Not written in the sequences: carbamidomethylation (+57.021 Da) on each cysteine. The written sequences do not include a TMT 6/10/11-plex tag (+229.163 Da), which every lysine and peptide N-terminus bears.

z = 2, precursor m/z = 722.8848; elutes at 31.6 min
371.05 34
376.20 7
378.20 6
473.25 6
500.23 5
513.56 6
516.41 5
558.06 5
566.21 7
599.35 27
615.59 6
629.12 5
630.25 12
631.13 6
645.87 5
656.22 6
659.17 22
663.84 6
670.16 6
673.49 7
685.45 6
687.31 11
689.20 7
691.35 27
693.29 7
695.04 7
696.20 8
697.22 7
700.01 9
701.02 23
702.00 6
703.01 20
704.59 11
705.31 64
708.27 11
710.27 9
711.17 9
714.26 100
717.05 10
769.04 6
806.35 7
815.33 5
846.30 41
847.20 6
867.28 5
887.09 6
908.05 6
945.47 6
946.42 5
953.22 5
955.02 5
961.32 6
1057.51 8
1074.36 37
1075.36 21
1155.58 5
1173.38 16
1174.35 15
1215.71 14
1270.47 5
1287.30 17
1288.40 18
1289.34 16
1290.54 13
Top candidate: GTQNSEVEVPR [confident]
Formula: C57[13C]4H102N17[15N]O22
Error: +2.1 ppm
Share of listed intensity explained: 31%
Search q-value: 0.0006
Observed mass: 1443.755 Da
Order not shown by the fragments: G1-T2, Q3-N4, S5-E6
Labelled peaks:
- b6, 846.30
- b8, 1074.36
- y3, 371.05
- y5, 599.35
- b8 M+1, 1075.36
- b9, 1173.38
- b4, 630.25
- y6-NH3, 711.17
- y6-H2O, 710.27
- y9, 1057.51
- a5, 689.20
- b4 M+1, 631.13
- b6 M+1, 847.20
- b7, 945.47
- b10, 1270.47
- y7, 815.33
- b9-H2O, 1155.58
- y4, 500.23

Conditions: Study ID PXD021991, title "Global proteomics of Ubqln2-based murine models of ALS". The study covers Homo sapiens and Mus musculus. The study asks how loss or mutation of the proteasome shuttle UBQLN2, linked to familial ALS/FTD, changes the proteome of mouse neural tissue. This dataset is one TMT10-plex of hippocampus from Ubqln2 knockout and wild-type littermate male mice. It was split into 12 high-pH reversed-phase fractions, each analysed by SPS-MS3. Conditions of this sample: material: hippocampus; tmt channels: Ubqln2 knockout and wild type littermates mixed; method: TMT10-plex SPS-MS3, Orbitrap Fusion; fraction: 5. Proteins were digested with trypsin. The method of fragmentation was CID. Low-resolution MS/MS; allow 0.5 m/z on fragment masses.